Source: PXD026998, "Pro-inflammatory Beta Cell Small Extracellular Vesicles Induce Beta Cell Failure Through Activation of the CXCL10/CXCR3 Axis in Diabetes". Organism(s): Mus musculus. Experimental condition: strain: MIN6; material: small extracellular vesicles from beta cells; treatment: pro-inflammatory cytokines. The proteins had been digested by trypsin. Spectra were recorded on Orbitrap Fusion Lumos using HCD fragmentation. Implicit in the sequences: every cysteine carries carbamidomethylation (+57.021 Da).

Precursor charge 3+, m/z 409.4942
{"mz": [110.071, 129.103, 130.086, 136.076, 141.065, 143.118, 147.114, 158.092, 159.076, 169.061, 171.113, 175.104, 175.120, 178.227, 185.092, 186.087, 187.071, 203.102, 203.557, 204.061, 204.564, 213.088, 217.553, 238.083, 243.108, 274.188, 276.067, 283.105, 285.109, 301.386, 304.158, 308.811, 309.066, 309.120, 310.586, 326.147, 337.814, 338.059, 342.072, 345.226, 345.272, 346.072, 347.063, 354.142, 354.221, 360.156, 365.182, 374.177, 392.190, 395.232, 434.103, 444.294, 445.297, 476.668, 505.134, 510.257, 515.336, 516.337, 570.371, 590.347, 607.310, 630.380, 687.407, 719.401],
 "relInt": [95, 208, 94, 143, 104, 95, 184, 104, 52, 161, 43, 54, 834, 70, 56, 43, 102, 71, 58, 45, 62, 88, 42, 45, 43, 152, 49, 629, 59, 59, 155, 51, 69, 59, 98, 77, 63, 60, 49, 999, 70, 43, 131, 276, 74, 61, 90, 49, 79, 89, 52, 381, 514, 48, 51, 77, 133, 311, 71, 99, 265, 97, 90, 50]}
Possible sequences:
1) DKHADPDFTK plus an iron(III) ion in place of three protons (+52.911 Da), site not determined (tentative)
Fragment annotation: [(110.071, "H immonium"), (129.103, "y1-H2O"), (130.086, "y1-NH3"), (147.114, "y1"), (217.553, "b3²⁺"), (304.158, "y5²⁺"), (310.586, "b5²⁺"), (395.232, "y3"), (434.103, "b3"), (505.134, "b4"), (510.257, "y4"), (607.310, "y5")]